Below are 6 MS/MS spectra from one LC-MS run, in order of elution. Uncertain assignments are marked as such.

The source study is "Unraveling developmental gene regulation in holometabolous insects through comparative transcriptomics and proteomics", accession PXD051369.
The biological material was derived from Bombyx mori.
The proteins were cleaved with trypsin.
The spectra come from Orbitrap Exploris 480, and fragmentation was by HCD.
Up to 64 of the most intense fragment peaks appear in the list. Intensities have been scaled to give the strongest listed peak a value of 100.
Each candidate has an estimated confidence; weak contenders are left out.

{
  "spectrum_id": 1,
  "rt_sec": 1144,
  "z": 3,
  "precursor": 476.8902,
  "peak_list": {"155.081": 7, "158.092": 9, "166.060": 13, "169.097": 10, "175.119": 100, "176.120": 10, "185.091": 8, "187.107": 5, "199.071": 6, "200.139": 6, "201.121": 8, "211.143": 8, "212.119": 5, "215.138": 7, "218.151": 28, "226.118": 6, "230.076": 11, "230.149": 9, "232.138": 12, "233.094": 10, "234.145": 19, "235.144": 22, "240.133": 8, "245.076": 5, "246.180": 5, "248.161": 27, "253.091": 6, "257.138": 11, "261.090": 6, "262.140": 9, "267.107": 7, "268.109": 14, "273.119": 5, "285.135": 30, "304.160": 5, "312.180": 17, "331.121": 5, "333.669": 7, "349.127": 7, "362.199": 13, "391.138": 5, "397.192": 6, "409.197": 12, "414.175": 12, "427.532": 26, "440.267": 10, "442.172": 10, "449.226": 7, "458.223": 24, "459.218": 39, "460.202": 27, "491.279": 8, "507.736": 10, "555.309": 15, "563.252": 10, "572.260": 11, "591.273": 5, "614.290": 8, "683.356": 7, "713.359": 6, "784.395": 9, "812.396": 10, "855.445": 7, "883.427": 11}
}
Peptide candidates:
1. FHEMAEQDKHR as its M+1 isotope	very high, 99%
Molecular formula: C60H90N20O19S
Matched intensity: 38%
Cleavages seen: 10 of 10
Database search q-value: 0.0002
Measured neutral mass: 1427.649 Da (M+1 peak)
Fragment annotation: y1-NH3 = 158.092, y1 = 175.119, y1 isotope = 176.120, a2 = 257.138, b2 = 285.135, y2 = 312.180, y5-NH3 2+ = 333.669, b3 = 414.175, y10 3+ = 427.532, y3 = 440.267, y8 2+ = 507.736, y4 = 555.309, y9-H2O 2+ = 563.252, y9 2+ = 572.260, y5 = 683.356, y6 = 812.396, y7 = 883.427

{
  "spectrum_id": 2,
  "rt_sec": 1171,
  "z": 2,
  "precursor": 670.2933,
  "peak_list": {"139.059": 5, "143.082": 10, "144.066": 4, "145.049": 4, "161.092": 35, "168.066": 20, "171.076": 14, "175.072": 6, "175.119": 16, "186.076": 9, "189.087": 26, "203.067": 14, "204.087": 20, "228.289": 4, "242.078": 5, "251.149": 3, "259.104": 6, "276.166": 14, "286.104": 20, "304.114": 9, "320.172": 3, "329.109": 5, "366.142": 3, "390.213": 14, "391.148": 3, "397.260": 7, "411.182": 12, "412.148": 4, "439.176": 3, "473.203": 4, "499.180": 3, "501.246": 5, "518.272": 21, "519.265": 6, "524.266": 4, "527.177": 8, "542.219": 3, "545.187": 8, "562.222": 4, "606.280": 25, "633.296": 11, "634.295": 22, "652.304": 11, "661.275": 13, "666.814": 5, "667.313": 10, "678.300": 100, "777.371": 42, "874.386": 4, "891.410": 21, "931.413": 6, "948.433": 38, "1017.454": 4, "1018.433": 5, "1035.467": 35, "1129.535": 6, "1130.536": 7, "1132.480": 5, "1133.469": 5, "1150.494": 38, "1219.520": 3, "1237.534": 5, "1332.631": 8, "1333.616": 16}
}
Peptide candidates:
1. TSDSGNVC[Carbamidomethyl]QNTR as its M+1 isotope	very high, 99%
Molecular formula: C49H83N19O23S
Matched intensity: 66%
Cleavages seen: 11 of 11
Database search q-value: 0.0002
Protein match: EGF-like domain-containing protein (A0A8R2R6G7)
Measured neutral mass: 1338.572 Da (M+1 peak)
Fragment annotation: a2 = 161.092, b2-H2O = 171.076, internal-SD-CO = 175.072, y1 = 175.119, b2 = 189.087, internal-SD = 203.067, internal-SGN = 259.104, y2 = 276.166, b3-H2O = 286.104, b3 = 304.114, y3 = 390.213, b4 = 391.148, y4-NH3 = 501.246, y4 = 518.272, b6-NH3 = 545.187, b7 = 661.275, y5 = 678.300, y6 = 777.371, y7-NH3 = 874.386, y7 = 891.410, y8-NH3 = 931.413, y8 = 948.433, y9-H2O = 1017.454, y9-NH3 = 1018.433, y9 = 1035.467, y10-H2O = 1132.480, y10-NH3 = 1133.469, y10 = 1150.494, y11-H2O = 1219.520, y11 = 1237.534

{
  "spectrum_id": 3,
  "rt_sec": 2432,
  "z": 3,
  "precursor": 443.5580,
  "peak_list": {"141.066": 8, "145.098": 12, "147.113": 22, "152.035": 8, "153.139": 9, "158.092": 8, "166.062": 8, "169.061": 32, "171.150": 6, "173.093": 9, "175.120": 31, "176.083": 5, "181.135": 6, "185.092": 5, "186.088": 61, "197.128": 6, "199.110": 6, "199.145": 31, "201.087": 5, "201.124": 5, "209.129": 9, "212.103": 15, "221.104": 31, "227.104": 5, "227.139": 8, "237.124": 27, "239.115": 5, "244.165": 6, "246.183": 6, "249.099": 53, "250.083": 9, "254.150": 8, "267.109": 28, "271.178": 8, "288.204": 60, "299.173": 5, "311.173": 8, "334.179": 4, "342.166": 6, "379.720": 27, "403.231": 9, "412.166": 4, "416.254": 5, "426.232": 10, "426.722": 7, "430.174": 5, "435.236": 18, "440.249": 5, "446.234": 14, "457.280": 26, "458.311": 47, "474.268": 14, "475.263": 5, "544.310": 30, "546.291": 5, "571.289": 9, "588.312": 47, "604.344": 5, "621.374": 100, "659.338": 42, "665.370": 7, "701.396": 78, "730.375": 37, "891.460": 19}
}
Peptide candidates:
1. ATTYPEFNEKK as its M+1 isotope	low, 40%
Measured neutral mass: 1327.652 Da (M+1 peak)
Fragment annotation: a2 = 145.098, y1 = 147.113, b2 = 173.093, y7 2+ = 446.234, y5 = 665.370, y7 = 891.460

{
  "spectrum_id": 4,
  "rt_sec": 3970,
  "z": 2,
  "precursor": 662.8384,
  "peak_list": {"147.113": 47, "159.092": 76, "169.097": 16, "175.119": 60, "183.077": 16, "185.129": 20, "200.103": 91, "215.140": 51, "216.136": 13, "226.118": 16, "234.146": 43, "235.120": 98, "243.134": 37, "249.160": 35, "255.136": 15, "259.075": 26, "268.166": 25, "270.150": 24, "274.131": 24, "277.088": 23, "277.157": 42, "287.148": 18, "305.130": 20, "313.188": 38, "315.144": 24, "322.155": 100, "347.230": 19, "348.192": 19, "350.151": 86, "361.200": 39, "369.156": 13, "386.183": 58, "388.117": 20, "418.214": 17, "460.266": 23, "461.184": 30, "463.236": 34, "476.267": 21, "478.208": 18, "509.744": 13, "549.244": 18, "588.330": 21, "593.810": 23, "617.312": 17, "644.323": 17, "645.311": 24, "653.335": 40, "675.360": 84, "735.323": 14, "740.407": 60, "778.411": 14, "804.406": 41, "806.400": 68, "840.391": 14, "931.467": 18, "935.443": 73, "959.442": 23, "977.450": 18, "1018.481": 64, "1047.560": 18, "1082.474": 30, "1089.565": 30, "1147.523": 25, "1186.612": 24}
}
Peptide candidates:
1. HPGGAEWLELSK as its M+1 isotope	very high, 99%
Molecular formula: C60H90N16O18
Matched intensity: 23%
Cleavages seen: 7 of 11
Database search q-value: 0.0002
Protein match: Cytochrome b5-related protein (101740224, A0A8R2AGF3)
Measured neutral mass: 1323.662 Da (M+1 peak)
Fragment annotation: y1 = 147.113, W immonium = 159.092, y2-H2O = 216.136, y2 = 234.146, b2 = 235.120, b3-H2O = 274.131, y3 = 347.230, b6 = 549.244, y11 2+ = 593.810, precursor-H2O 2+ = 653.335, b7 = 735.323, b9-H2O = 959.442, b9 = 977.450, y10 = 1089.565, y11 = 1186.612

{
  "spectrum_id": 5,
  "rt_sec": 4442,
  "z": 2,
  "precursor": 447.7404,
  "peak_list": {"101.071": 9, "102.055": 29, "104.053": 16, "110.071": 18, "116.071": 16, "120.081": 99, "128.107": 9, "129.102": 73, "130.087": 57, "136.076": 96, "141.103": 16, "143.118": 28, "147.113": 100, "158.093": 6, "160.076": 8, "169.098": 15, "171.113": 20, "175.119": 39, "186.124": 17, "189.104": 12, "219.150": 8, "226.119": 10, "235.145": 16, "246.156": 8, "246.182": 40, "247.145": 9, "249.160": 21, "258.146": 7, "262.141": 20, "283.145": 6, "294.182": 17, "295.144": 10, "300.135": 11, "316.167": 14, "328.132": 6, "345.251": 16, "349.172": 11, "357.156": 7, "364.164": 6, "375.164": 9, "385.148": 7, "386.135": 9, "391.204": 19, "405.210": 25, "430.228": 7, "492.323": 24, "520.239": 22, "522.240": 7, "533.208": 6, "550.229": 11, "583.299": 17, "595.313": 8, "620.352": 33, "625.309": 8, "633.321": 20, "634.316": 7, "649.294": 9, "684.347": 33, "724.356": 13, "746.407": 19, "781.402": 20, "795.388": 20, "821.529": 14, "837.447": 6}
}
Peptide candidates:
1. GES[Dehydrated]FFVVK	low, 45%
2. GE[Dehydrated]SFFVVK	low, 40%
The peaks do not settle the modification site.
Measured neutral mass: 893.466 Da
Fragment annotation for the leading candidate: E immonium = 102.055, F immonium = 120.081, y1-H2O = 129.102, y1-NH3 = 130.087, y1 = 147.113, y2 = 246.182, y3 = 345.251, internal-S[Dehydrated]FF = 364.164, b4-H2O = 385.148, y4 = 492.323, a5 = 522.240, b5 = 550.229, b6 = 649.294, y7 = 837.447

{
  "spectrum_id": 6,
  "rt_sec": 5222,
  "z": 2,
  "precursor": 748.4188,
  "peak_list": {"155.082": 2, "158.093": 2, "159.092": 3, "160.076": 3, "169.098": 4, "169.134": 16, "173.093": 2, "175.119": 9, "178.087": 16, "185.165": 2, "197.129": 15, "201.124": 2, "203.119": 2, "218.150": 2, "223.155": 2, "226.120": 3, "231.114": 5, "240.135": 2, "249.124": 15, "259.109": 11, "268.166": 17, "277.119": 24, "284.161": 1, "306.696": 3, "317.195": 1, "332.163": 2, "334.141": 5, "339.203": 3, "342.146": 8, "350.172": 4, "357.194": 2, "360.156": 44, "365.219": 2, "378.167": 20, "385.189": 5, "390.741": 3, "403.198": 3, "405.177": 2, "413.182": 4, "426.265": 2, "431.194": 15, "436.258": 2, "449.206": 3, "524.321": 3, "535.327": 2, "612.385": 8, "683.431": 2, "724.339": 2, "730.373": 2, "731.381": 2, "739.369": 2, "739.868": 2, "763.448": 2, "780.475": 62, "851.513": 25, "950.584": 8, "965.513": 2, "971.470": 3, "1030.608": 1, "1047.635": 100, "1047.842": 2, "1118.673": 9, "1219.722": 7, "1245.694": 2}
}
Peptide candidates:
1. [Acetyl]-YATAPVAPAPVVAAR	high, 85%
Molecular formula: C69H110N18O19
Matched intensity: 86%
Cleavages seen: 9 of 14
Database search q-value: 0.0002
Protein match: Putative cuticle protein (BmorCPR68, C0H6R0)
Measured neutral mass: 1494.823 Da
Fragment annotation: internal-AT-H2O = 155.082, y1-NH3 = 158.093, internal-AP = 169.098, internal-PV-CO = 169.134, internal-AT = 173.093, y1 = 175.119, a1 = 178.087, internal-PV = 197.129, internal-APA = 240.135, a2 = 249.124, b2-H2O = 259.109, internal-APV = 268.166, b2 = 277.119, y3 = 317.195, internal-APVA = 339.203, a3 = 350.172, b3-H2O = 360.156, internal-PVAP = 365.219, b3 = 378.167, y8 2+ = 390.741, y9 2+ = 426.265, b4-H2O = 431.194, internal-PVAPA = 436.258, b4 = 449.206, y11 2+ = 524.321, internal-PAPVVA = 535.327, y6 = 612.385, y8-NH3 = 763.448, y8 = 780.475, y9 = 851.513, y10 = 950.584, y11-NH3 = 1030.608, y11 = 1047.635, y12 = 1118.673, y13 = 1219.722